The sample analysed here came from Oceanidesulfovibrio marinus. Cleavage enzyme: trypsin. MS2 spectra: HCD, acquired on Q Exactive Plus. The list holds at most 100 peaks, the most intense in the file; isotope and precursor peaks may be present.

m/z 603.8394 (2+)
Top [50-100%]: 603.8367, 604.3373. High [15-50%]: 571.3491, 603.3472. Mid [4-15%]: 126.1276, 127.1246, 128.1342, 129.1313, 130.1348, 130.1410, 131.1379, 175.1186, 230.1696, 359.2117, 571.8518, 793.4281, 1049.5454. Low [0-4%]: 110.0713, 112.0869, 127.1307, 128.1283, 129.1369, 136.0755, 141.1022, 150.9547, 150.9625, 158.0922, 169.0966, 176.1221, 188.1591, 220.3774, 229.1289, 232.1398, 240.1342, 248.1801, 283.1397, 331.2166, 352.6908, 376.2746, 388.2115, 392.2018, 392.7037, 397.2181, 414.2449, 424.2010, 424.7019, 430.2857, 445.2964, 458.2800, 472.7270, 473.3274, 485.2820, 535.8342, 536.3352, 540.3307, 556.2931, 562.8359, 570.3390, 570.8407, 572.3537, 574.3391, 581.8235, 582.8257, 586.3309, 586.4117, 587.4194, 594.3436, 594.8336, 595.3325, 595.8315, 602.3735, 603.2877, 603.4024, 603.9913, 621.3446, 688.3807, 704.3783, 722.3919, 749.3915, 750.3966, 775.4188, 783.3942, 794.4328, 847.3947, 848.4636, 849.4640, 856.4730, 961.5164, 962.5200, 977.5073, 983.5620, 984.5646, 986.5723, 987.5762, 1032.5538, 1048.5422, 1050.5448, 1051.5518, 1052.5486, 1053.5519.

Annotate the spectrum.
112.0869,imm R-17
126.1276,reporter ion
127.1246,reporter ion
127.1307,reporter ion
128.1283,reporter ion
128.1342,reporter ion
129.1313,reporter ion
129.1369,reporter ion
130.1348,reporter ion
130.1410,reporter ion
131.1379,reporter ion
136.0755,imm Y
158.0922,y1-17
175.1186,y1
176.1221,y1 M+1
229.1289,y2-17
230.1696,cleaved tag
240.1342,internal APA
331.2166,a1
359.2117,b1
397.2181,y4-17
414.2449,y4
430.2857,a2
458.2800,b2
485.2820,y5
586.3309,y6
594.8336,prec-18^2
595.3325,prec-18^2 M+1
595.8315,prec-18^2 M+2
603.8367,prec^2
604.3373,prec^2 M+1
621.3446,b3
704.3783,b4-18
722.3919,b4
749.3915,y7
750.3966,y7 M+1
775.4188,b5-18
793.4281,b5
794.4328,b5 M+1
848.4636,y8
849.4640,y8 M+1
961.5164,b7
962.5200,b7 M+1
1032.5538,b8

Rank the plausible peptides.
#1 (tmt)-EVYTAPAAR (confident, 99%)

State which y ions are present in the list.
y1, y4, y5, y6, y7 and y8.

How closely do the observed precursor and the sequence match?
The error is +2.9 ppm relative to the theoretical m/z of 603.8376.

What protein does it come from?
Uncharacterized protein (DQK91_13705, A0A6P1ZEF1), residues 23 to 31.